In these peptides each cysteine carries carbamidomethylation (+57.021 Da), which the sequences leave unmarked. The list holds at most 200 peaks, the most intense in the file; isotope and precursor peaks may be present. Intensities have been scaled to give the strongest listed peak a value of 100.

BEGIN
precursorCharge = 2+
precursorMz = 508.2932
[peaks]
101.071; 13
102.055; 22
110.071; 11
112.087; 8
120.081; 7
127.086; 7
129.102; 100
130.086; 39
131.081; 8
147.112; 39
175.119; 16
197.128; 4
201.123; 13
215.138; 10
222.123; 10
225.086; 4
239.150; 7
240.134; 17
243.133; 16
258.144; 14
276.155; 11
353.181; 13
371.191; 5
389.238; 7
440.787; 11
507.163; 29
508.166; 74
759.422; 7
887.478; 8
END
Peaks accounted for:
147.112  y1+ +K
276.155  y2+ +E
389.238  y3+ +L
759.422  y6+ +QLE
887.478  y7+ +Q
129.102  y1-H2O+
130.086  y1-NH3+
258.144  y2-H2O+
239.150  b2-H2O+
240.134  b2-NH3+
353.181  internal-QLE-H2O
371.191  internal-QLE
101.071  imm. Q
102.055  imm. E
Candidates, best first:
1) KQQLELEK, very strong, 99%
Mods: none | Molecular formula: C44H78N12O15 | Calculated mass: 1014.5710 Da | Cleavages seen: 5 of 7 | Source protein: Alpha-1-acid glycoprotein (Orm1, P02764) | Species: Rattus norvegicus | Neutral mass: 1014.572 Da | Termini: one end was not made by the enzyme

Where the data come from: Material from Rattus norvegicus was analysed. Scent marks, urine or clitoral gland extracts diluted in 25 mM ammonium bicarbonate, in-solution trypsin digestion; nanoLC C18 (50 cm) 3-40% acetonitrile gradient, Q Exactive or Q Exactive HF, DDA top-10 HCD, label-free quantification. Recorded for this sample: method: nanoLC-MS/MS, data-dependent acquisition, label-free. Peptides were generated by digestion with trypsin.